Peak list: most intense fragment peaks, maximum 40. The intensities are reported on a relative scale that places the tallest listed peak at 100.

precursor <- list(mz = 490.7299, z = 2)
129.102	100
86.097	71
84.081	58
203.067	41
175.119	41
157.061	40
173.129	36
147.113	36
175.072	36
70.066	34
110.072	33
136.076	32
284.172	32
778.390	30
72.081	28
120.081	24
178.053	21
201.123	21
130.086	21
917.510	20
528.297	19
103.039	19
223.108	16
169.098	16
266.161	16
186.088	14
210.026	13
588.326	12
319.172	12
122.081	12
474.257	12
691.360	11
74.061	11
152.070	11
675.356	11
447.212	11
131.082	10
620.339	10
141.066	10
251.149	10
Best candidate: SDSYMLHK
Probability correct: 99%
Molecular formula: C42H65N11O14S | Monoisotopic mass: 979.4433 Da | Precursor error: +2.0 ppm | Intensity explained: 54% | Taxon: Saccharomyces cerevisiae | Residues whose order the peaks leave open: M5-L6
Ion assignments: immonium K-17 = 84.081, immonium L/I = 86.097, immonium H = 110.072, y1-18 = 129.102, y1-17 = 130.086, immonium Y = 136.076, y1 = 147.113, a2 = 175.072, b2 = 203.067, y2-18 = 266.161, y2 = 284.172, y7^2 = 447.212, y4 = 528.297, y5 = 691.360, y6 = 778.390

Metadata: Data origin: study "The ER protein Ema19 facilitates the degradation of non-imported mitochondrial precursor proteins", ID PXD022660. The study covers Chlamydomonas reinhardtii and Saccharomyces cerevisiae. Experimental condition: material: cell lysate; medium: full medium with 2% glucose; extract: GFP-Trap co-immunoprecipitation, on-bead tryptic digest. For digestion, trypsin was used. MS instrument: Q Exactive HF. Fragment m/z values are singly charged equivalents where a charge could be assigned, and as recorded otherwise.